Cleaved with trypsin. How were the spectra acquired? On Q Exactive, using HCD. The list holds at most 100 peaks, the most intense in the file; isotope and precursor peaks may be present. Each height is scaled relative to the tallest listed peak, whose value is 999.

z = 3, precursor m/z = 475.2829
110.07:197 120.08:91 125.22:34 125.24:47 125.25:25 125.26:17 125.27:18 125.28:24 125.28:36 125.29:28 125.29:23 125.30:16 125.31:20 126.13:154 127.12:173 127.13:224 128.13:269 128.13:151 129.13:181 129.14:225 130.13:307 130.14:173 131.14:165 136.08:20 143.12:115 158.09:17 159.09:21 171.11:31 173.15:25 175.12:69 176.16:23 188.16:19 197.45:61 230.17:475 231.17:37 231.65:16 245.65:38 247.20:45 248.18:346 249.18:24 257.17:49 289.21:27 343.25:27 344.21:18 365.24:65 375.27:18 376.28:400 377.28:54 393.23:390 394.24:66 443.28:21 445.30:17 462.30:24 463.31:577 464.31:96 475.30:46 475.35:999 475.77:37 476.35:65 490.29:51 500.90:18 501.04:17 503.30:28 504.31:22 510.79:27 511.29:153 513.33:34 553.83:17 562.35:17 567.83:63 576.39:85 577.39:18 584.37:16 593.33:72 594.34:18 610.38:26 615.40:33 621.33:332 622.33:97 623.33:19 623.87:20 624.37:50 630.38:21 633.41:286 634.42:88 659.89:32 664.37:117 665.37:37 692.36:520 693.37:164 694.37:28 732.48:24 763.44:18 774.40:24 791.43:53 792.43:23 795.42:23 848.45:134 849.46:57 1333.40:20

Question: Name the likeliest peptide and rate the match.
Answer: (tmt)-YPMAVGLSK(tmt) (0.99)

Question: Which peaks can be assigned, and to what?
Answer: 376.28 = y1, 463.31 = y2, 576.39 = y3, 633.41 = y4, 732.48 = y5, 393.23 = b1, 490.29 = b2, 621.33 = b3, 692.36 = b4, 791.43 = b5, 848.45 = b6, 445.30 = y2-H2O, 615.40 = y4-H2O, 365.24 = a1, 593.33 = a3, 664.37 = a4, 763.44 = a5, 143.12 = int. AV-CO, 171.11 = int. AV, 136.08 = immonium Y, 230.17 = whole tag, 126.13 = reporter ion, 127.12 = reporter ion, 127.13 = reporter ion, 128.13 = reporter ion, 128.13 = reporter ion, 129.13 = reporter ion, 129.14 = reporter ion, 130.13 = reporter ion, 130.14 = reporter ion, 131.14 = reporter ion, 231.17 = whole tag M+1, 377.28 = y1 M+1, 394.24 = b1 M+1, 464.31 = y2 M+1, 577.39 = y3 M+1, 594.34 = a3 M+1, 622.33 = b3 M+1, 623.33 = b3 M+2, 634.42 = y4 M+1, 665.37 = a4 M+1, 693.37 = b4 M+1, 694.37 = b4 M+2, 792.43 = b5 M+1, 849.46 = b6 M+1

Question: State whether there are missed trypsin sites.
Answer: The peptide contains none.